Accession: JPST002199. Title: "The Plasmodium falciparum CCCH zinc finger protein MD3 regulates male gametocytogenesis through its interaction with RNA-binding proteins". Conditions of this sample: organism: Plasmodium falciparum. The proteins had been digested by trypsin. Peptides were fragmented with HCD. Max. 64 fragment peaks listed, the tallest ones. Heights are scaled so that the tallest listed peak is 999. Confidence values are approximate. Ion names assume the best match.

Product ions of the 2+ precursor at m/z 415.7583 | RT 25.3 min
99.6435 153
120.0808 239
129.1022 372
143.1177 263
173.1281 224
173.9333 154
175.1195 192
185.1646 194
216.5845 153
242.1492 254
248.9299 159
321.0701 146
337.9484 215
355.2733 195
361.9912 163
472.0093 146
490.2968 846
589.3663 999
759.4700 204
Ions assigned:
175.1195  y1
242.1492  b3
490.2968  y4
589.3663  y5
759.4700  y7
Putative IDs: {"AGIVTTLR": "99%"}
Modifications: none
Formula: C36H67N11O11
Theoretical neutral mass: 829.5022 Da
Matched intensity: 47%
Bonds covered: 4 of 7
Observed mass: 829.502 Da